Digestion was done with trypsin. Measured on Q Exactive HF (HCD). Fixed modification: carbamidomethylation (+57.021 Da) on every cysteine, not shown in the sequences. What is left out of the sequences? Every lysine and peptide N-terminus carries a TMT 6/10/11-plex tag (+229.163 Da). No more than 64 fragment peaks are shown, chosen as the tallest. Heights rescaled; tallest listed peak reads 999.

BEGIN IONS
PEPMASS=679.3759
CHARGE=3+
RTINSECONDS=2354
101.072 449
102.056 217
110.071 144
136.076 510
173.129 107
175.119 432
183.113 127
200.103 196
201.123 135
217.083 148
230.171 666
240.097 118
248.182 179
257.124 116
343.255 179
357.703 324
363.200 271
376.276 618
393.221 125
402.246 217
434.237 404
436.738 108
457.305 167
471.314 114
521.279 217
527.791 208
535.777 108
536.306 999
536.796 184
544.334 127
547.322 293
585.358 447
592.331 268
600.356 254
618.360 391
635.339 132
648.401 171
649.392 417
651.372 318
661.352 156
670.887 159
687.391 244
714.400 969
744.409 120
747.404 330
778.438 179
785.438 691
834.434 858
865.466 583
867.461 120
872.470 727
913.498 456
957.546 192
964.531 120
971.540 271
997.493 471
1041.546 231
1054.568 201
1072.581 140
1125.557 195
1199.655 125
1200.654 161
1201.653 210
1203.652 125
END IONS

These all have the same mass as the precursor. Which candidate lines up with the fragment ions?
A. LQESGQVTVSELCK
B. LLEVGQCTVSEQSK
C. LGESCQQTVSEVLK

LQESGQVTVSELCK, choice A. The counts of b and y ions that match are 14 for A, 2 for B and 2 for C.

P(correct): 99%
Assigned peaks:
m/z 376.276: y1
m/z 536.306: y2
m/z 649.392: y3
m/z 778.438: y4
m/z 865.466: y5
m/z 964.531: y6
m/z 343.255: b1
m/z 471.314: b2
m/z 600.356: b3
m/z 687.391: b4
m/z 744.409: b5
m/z 872.470: b6
m/z 971.540: b7
m/z 1072.581: b8
m/z 1054.568: b8-H2O
m/z 101.072: imm(Q)
m/z 102.056: imm(E)
m/z 230.171: intact tag
Likely co-fragmented peptide: LNQEAQQYSEALASTR (3+), giving y1 175.119, y3 363.200, y4 434.237, y5 547.322, b3 585.358, y6 618.360, b4 714.400, y7 747.404, b5 785.438, y8 834.434, b6 913.498, y9 997.493, y10 1125.557